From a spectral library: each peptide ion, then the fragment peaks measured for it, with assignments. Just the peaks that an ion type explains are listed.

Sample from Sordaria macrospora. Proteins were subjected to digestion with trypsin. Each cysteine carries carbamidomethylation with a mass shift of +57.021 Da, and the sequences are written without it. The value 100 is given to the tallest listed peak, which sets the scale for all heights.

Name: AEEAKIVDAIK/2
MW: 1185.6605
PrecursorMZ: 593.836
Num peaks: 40
84.045 7 imm. E-18
84.081 45 imm. K-17
86.097 74 imm. L/I
102.055 17 imm. E
129.102 98 y1-18
130.086 50 y1-17
147.113 100 y1
173.092 60 a2
200.139 16 int AK
201.087 94 b2
256.130 3 b5-18(2+)
260.196 15 y2
286.140 4 int VDA
330.129 32 b3
331.234 37 y3
393.759 7 y7(2+)
399.222 14 int IVDA
401.165 19 b4
429.278 11 y8(2+)
442.266 3 int EAKI
446.261 14 y4
484.792 31 y9-18(2+)
493.799 12 y9(2+)
527.319 11 y5-18
529.260 8 b5
545.332 34 y5
549.314 10 y10-18(2+)
558.313 18 y10(2+)
584.837 4 p-18(2+)
640.405 10 y6-18
642.347 25 b6
658.412 58 y6
741.414 12 b7
786.511 35 y7
856.442 23 b8
857.547 49 y8
909.468 4 b9-18
927.475 35 b9
986.585 34 y9
1040.554 13 b10
Conf.: 99%

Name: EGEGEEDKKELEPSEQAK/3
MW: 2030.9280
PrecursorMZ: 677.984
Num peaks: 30
147.113 7 y1
159.077 2 a2
169.060 12 b2-18
185.092 1 int PS
187.071 16 b2
218.150 5 y2
259.095 1 int EE
296.123 1 int EPS-18
298.104 9 b3-18
314.133 1 int EPS
316.115 4 b3
328.200 2 y3-18
329.185 2 y3-17
346.207 4 y3
355.123 10 b4-18
442.194 6 int PSEQ
475.253 2 y4
484.168 5 b5-18
501.269 2 int EDKK
513.228 5 int PSEQA
562.282 8 y5
659.336 100 y6
671.974 2 p-18(3+)
672.313 47 p-17(3+)
757.369 2 y13-17(2+)
770.363 3 y7-18
788.383 14 y7
901.462 11 y8
1286.685 10 y11
1356.582 3 b12-17
Conf.: 99%

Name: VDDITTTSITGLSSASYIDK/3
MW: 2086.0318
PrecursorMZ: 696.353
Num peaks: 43
147.113 7 y1
159.076 7 int TG
171.113 4 int GL
173.129 8 int SI-28
185.092 5 int TT-18
187.108 11 a2
197.128 3 int IT-18
201.124 15 int SI
203.103 5 int TT
215.102 15 b2
215.138 5 int IT
223.107 3 int SY-28
229.118 3 int DI
244.130 4 y2-18
251.102 3 int SY
258.145 3 int GLS
262.140 22 y2
272.161 3 int ITG
284.162 6 int TSI-18
302.170 3 int TSI
330.129 39 b3
344.146 3 int DDI
375.223 18 y3
415.219 14 a4
443.216 7 b4
445.191 4 int DDIT
526.253 6 b5-18
538.288 17 y4
544.265 8 b5
625.320 30 y5
627.303 7 b6-18
728.343 4 b7-18
783.390 51 y7
815.382 15 b8-18
833.389 5 b8
852.409 6 y8-18
870.422 100 y8
928.457 3 b9-18
983.503 16 y9
1022.511 3 y10-18
1040.529 52 y10
1123.557 7 y11-18
1141.574 41 y11
Conf.: 99%